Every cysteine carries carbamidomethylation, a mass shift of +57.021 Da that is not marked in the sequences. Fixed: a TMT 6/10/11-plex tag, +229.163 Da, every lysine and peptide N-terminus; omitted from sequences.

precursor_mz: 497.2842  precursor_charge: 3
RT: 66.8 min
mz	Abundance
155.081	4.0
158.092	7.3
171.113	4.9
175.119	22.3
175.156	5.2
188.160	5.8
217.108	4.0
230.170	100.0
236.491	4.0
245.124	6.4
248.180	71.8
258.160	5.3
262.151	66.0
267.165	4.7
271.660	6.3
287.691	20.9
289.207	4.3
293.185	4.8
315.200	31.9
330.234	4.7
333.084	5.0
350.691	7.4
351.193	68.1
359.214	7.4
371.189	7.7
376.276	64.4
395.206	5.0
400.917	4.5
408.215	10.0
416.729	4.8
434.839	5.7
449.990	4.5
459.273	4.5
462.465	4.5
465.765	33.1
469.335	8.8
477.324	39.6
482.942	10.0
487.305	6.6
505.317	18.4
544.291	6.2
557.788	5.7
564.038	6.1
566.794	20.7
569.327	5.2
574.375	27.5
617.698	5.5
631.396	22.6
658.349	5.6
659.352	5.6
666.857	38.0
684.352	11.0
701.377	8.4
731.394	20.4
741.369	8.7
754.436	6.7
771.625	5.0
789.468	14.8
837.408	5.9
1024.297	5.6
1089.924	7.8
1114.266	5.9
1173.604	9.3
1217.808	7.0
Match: ERADGTGPTK - 0.99
Formula: C57[13C]8H110N16[15N]2O21
Monoisotopic mass: 1488.8302 Da
Matched intensity: 43%
Source protein: Wolframin (WFS1, O76024)
Residues: 72-81
Measured neutral mass: 1488.831 Da
Order not shown by the fragments: A3-D4, G5-T6
Peaks accounted for:
ion	m/z
whole tag	230.170
b4^2	351.193
y1	376.276
y2	477.324
y3	574.375
y4	631.396
y3^2	287.691
y6	789.468
b4-NH3	684.352
b5-NH3	741.369
b4	701.377
b5-NH3^2	371.189
b1	359.214
b9^2	557.788
b2^2	258.160
b3-NH3	569.327

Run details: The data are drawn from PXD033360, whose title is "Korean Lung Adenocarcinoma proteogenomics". Taxon: Homo sapiens. The sample: material: lung tissue; clinical group: never-smoker lung adenocarcinoma without EGFR or ALK alteration; extract: tryptic peptides, high-pH reversed-phase fraction, global proteome; fraction: 2. Proteolysis was carried out with trypsin. Setup: Q Exactive, HCD.